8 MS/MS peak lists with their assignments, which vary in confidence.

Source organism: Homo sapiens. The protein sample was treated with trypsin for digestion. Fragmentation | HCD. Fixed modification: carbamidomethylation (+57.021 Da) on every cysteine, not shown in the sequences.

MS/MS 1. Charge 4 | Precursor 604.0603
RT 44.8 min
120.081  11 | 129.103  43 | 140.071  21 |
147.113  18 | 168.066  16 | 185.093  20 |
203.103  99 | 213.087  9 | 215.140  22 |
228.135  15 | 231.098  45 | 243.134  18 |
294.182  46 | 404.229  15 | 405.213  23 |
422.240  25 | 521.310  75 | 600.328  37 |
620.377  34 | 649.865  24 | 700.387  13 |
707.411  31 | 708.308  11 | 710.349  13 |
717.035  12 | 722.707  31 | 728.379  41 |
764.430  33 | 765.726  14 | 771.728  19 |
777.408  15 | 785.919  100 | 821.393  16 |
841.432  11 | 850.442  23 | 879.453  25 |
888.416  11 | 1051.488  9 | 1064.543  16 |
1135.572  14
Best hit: TENNDHINLKVAGQDGSVVQFK, secure
Modified residues: none; Matched intensity: 59%; Protein: Small ubiquitin-related modifier 2 (SUMO2, P61956); Protein positions: 12-33
What each peak is:
120.081  11 [Imm-F] | 129.103  43 [y1-H2O] | 140.071  21 [?] |
147.113  18 [y1] | 168.066  16 [?] | 185.093  20 [?] |
203.103  99 [a2] | 213.087  9 [b2-H2O] | 215.140  22 [?] |
228.135  15 [internal IN] | 231.098  45 [b2] | 243.134  18 [?] |
294.182  46 [y2] | 404.229  15 [y3-H2O] | 405.213  23 [y3-NH3] |
422.240  25 [y3] | 521.310  75 [y4] | 600.328  37 [?] |
620.377  34 [y5] | 649.865  24 [?] | 700.387  13 [?] |
707.411  31 [y6] | 708.308  11 [?] | 710.349  13 [?] |
717.035  12 [?] | 722.707  31 [?] | 728.379  41 [y20+++] |
764.430  33 [y7] | 765.726  14 [?] | 771.728  19 [?] |
777.408  15 [?] | 785.919  100 [?] | 821.393  16 [?] |
841.432  11 [?] | 850.442  23 [?] | 879.453  25 [y8] |
888.416  11 [b17-H2O++] | 1051.488  9 [b9] | 1064.543  16 [y10] |
1135.572  14 [y11]

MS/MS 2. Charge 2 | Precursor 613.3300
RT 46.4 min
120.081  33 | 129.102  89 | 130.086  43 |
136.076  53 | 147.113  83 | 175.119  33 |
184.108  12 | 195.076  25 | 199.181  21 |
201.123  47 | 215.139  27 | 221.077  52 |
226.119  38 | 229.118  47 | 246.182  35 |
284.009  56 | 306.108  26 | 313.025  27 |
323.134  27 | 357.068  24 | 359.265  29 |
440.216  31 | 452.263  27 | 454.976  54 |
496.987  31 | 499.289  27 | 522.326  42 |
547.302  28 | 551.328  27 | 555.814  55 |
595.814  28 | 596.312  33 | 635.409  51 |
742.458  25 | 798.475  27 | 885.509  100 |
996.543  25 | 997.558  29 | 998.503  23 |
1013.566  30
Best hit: NPQSYLYLVK picked at isotope +1, uncertain / N(deam)PQSYLYLVK, outside chance
Protein: Unconventional myosin-Ic (MYO1C, O00159); Protein positions: 260-269
What each peak is for the first candidate:
120.081  33 [?] | 129.102  89 [y1-H2O] | 130.086  43 [y1-NH3] |
136.076  53 [Imm-Y] | 147.113  83 [y1] | 175.119  33 [?] |
184.108  12 [a2] | 195.076  25 [b2-NH3] | 199.181  21 [?] |
201.123  47 [?] | 215.139  27 [?] | 221.077  52 [?] |
226.119  38 [internal PQ] | 229.118  47 [?] | 246.182  35 [y2] |
284.009  56 [?] | 306.108  26 [?] | 313.025  27 [?] |
323.134  27 [b3-NH3] | 357.068  24 [?] | 359.265  29 [y3] |
440.216  31 [internal YLY] | 452.263  27 [?] | 454.976  54 [?] |
496.987  31 [?] | 499.289  27 [?] | 522.326  42 [y4] |
547.302  28 [y9-NH3++] | 551.328  27 [?] | 555.814  55 [y9++] |
595.814  28 [?] | 596.312  33 [?] | 635.409  51 [y5] |
742.458  25 [?] | 798.475  27 [y6] | 885.509  100 [y7] |
996.543  25 [y8-NH3] | 997.558  29 [?] | 998.503  23 [?] |
1013.566  30 [y8]

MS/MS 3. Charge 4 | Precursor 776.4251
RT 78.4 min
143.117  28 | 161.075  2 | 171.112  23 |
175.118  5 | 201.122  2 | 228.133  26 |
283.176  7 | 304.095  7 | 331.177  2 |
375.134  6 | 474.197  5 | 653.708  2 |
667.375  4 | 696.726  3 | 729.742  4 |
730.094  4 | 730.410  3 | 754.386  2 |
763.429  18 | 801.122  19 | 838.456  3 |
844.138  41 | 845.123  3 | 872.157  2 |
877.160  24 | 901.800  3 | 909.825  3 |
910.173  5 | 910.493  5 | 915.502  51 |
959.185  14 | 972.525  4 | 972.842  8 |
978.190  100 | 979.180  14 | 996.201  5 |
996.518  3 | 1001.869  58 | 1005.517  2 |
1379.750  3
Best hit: VAGMDVELTVEERNLLSVAYKNVIGARR, probable
Modified residues: none; Matched intensity: 84%; Protein: 14-3-3 protein epsilon (YWHAE, P62258); Protein positions: 30-57
What each peak is:
143.117  28 [a2] | 161.075  2 [?] | 171.112  23 [b2] |
175.118  5 [y1] | 201.122  2 [internal TV] | 228.133  26 [b3] |
283.176  7 [?] | 304.095  7 [internal GMD] | 331.177  2 [?] |
375.134  6 [internal AGMD] | 474.197  5 [b5] | 653.708  2 [y17+++] |
667.375  4 [?] | 696.726  3 [y18+++] | 729.742  4 [y19+++] |
730.094  4 [?] | 730.410  3 [?] | 754.386  2 [?] |
763.429  18 [y20+++] | 801.122  19 [y21+++] | 838.456  3 [?] |
844.138  41 [y22+++] | 845.123  3 [?] | 872.157  2 [?] |
877.160  24 [y23+++] | 901.800  3 [?] | 909.825  3 [?] |
910.173  5 [?] | 910.493  5 [?] | 915.502  51 [y24+++] |
959.185  14 [y25+++] | 972.525  4 [?] | 972.842  8 [?] |
978.190  100 [y26+++] | 979.180  14 [?] | 996.201  5 [?] |
996.518  3 [?] | 1001.869  58 [y27+++] | 1005.517  2 [b19-NH3++] |
1379.750  3 [?]

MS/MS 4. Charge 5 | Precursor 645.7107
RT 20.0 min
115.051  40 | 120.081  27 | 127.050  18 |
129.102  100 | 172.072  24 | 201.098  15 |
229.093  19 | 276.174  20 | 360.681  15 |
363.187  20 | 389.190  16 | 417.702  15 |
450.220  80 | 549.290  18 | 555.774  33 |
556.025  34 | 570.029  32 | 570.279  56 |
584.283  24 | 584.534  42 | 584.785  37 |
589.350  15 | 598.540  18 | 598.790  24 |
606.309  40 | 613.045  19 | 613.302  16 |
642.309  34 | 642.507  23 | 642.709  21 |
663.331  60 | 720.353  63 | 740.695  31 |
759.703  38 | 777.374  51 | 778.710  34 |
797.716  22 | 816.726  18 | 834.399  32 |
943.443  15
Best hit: SSFKPYSKPGSDKKEPGGGGGGGGGGGGGGGGVSSEK, probable
Modified residues: none; Matched intensity: 67%; Protein: Zinc finger protein 503 (ZNF503, Q96F45); Protein positions: 173-209
What each peak is:
115.051  40 [internal GG] | 120.081  27 [Imm-F] | 127.050  18 [?] |
129.102  100 [y1-H2O] | 172.072  24 [internal GGG] | 201.098  15 [?] |
229.093  19 [internal GGGG] | 276.174  20 [?] | 360.681  15 [y8++] |
363.187  20 [y3] | 389.190  16 [y9++] | 417.702  15 [y10++] |
450.220  80 [y4] | 549.290  18 [y5] | 555.774  33 [?] |
556.025  34 [?] | 570.029  32 [?] | 570.279  56 [?] |
584.283  24 [?] | 584.534  42 [?] | 584.785  37 [?] |
589.350  15 [?] | 598.540  18 [?] | 598.790  24 [?] |
606.309  40 [y6] | 613.045  19 [?] | 613.302  16 [?] |
642.309  34 [precursor-NH3^5] | 642.507  23 [precursor-NH3^5 isotope] | 642.709  21 [precursor-NH3^5 2nd isotope] |
663.331  60 [y7] | 720.353  63 [y8] | 740.695  31 [b24+++] |
759.703  38 [b25+++] | 777.374  51 [y9] | 778.710  34 [b26+++] |
797.716  22 [b27+++] | 816.726  18 [b28+++] | 834.399  32 [y10] |
943.443  15 [?]

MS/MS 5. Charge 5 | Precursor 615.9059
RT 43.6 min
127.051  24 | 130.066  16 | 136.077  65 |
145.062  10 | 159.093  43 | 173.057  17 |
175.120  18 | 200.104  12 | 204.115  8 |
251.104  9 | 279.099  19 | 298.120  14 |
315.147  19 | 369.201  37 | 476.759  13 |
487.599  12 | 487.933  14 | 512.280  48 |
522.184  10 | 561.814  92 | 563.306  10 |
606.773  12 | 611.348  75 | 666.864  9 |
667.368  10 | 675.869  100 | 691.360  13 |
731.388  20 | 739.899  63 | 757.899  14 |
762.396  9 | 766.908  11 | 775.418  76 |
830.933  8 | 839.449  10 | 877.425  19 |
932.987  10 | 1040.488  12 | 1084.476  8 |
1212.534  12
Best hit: GDYDAPTHQVQWQAQEVVAQARLDGHR, secure
Modified residues: none; Matched intensity: 84%; Protein: Sialidase-2 (NEU2, Q9Y3R4); Protein positions: 57-83
What each peak is:
127.051  24 [?] | 130.066  16 [?] | 136.077  65 [Imm-Y] |
145.062  10 [a2] | 159.093  43 [Imm-W] | 173.057  17 [b2] |
175.120  18 [y1] | 200.104  12 [internal QA] | 204.115  8 [?] |
251.104  9 [internal DY-CO] | 279.099  19 [internal DY] | 298.120  14 [?] |
315.147  19 [internal QW] | 369.201  37 [y3] | 476.759  13 [y8++] |
487.599  12 [?] | 487.933  14 [?] | 512.280  48 [y9++] |
522.184  10 [b5] | 561.814  92 [y10++] | 563.306  10 [?] |
606.773  12 [b11++] | 611.348  75 [y11++] | 666.864  9 [y12-H2O++] |
667.368  10 [y12-H2O++ isotope] | 675.869  100 [y12++] | 691.360  13 [internal PTHQVQ] |
731.388  20 [y13-NH3++] | 739.899  63 [y13++] | 757.899  14 [?] |
762.396  9 [?] | 766.908  11 [y14-NH3++] | 775.418  76 [y14++] |
830.933  8 [y15-NH3++] | 839.449  10 [y15++] | 877.425  19 [?] |
932.987  10 [?] | 1040.488  12 [?] | 1084.476  8 [b10] |
1212.534  12 [b11]

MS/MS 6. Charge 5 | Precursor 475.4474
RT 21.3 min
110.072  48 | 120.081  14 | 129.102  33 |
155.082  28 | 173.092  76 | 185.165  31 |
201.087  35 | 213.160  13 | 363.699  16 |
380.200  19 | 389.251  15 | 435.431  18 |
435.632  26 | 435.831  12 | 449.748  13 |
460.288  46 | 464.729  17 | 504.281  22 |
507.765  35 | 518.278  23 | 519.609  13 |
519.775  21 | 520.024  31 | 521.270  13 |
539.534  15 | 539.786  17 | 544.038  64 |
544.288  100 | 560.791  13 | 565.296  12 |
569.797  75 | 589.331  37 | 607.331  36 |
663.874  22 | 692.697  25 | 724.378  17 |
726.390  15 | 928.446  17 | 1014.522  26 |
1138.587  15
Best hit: AEPPKTHVTHHPLSDHEATLR, probable
Modified residues: none; Matched intensity: 48%; Protein: HLA class I histocompatibility antigen, C alpha chain (HLA-C, P10321); Protein positions: 206-226
What each peak is:
110.072  48 [Imm-H] | 120.081  14 [?] | 129.102  33 [?] |
155.082  28 [?] | 173.092  76 [a2] | 185.165  31 [?] |
201.087  35 [b2] | 213.160  13 [?] | 363.699  16 [y6++] |
380.200  19 [y10+++] | 389.251  15 [y3] | 435.431  18 [y19^5] |
435.632  26 [y19^5 isotope] | 435.831  12 [y19^5 2nd isotope] | 449.748  13 [?] |
460.288  46 [y4] | 464.729  17 [y8++] | 504.281  22 [?] |
507.765  35 [?] | 518.278  23 [?] | 519.609  13 [?] |
519.775  21 [?] | 520.024  31 [?] | 521.270  13 [y9++] |
539.534  15 [?] | 539.786  17 [?] | 544.038  64 [?] |
544.288  100 [?] | 560.791  13 [y10-H2O++] | 565.296  12 [?] |
569.797  75 [y10++] | 589.331  37 [y5] | 607.331  36 [?] |
663.874  22 [?] | 692.697  25 [y18+++] | 724.378  17 [?] |
726.390  15 [y6] | 928.446  17 [y8] | 1014.522  26 [?] |
1138.587  15 [y10]

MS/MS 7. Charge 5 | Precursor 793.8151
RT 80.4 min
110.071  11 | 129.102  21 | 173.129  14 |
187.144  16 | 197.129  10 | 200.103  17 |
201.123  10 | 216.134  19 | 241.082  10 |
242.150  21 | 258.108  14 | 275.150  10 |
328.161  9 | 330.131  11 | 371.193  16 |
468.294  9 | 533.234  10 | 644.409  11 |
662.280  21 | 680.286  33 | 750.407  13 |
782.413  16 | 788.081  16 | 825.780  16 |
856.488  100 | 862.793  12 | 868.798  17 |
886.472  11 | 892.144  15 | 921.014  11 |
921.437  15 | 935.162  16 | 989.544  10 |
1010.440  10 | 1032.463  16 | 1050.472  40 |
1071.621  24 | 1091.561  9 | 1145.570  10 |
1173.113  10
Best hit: (ac)-LHEEEIQELQAQIQEQHVQIDVDVSKPDLTAALR, probable
Modified residues: acetylation on the N-terminus; Matched intensity: 70%; Protein: Vimentin (VIM, P08670); Protein positions: 237-270
What each peak is:
110.071  11 [Imm-H] | 129.102  21 [?] | 173.129  14 [?] |
187.144  16 [?] | 197.129  10 [?] | 200.103  17 [internal QA] |
201.123  10 [?] | 216.134  19 [internal SK] | 241.082  10 [?] |
242.150  21 [internal IQ] | 258.108  14 [internal QE] | 275.150  10 [b2-H2O] |
328.161  9 [internal QAQ] | 330.131  11 [internal DVD] | 371.193  16 [internal EIQ] |
468.294  9 [?] | 533.234  10 [b4-H2O] | 644.409  11 [y6] |
662.280  21 [b5-H2O] | 680.286  33 [b5] | 750.407  13 [y14++] |
782.413  16 [?] | 788.081  16 [y21+++] | 825.780  16 [y22+++] |
856.488  100 [y8] | 862.793  12 [?] | 868.798  17 [?] |
886.472  11 [?] | 892.144  15 [y24+++] | 921.014  11 [?] |
921.437  15 [b7] | 935.162  16 [?] | 989.544  10 [?] |
1010.440  10 [?] | 1032.463  16 [b8-H2O] | 1050.472  40 [b8] |
1071.621  24 [y10] | 1091.561  9 [?] | 1145.570  10 [b29+++] |
1173.113  10 [y21-NH3++]

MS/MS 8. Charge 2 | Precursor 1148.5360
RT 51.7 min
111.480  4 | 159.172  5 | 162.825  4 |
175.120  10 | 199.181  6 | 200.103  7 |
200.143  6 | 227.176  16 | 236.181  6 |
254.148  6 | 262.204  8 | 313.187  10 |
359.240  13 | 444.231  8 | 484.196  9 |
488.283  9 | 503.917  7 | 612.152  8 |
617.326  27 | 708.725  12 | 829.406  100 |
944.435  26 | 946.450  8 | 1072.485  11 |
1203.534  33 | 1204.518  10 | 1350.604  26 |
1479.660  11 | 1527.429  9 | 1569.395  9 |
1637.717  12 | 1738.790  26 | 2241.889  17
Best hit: ILAQMTGTEFMQDPDEEALR picked at isotope +1, probable
Modified residues: none; Matched intensity: 68%; Protein: LIM domain-binding protein 3 (LDB3, O75112); Protein positions: 277-296
What each peak is:
111.480  4 [?] | 159.172  5 [?] | 162.825  4 [?] |
175.120  10 [y1] | 199.181  6 [a2] | 200.103  7 [internal AQ] |
200.143  6 [?] | 227.176  16 [b2] | 236.181  6 [?] |
254.148  6 [?] | 262.204  8 [?] | 313.187  10 [internal LAQ] |
359.240  13 [y3] | 444.231  8 [internal LAQM] | 484.196  9 [?] |
488.283  9 [y4] | 503.917  7 [?] | 612.152  8 [?] |
617.326  27 [y5] | 708.725  12 [?] | 829.406  100 [y7] |
944.435  26 [y8] | 946.450  8 [?] | 1072.485  11 [y9] |
1203.534  33 [y10] | 1204.518  10 [?] | 1350.604  26 [y11] |
1479.660  11 [y12] | 1527.429  9 [?] | 1569.395  9 [?] |
1637.717  12 [y14] | 1738.790  26 [?] | 2241.889  17 [?]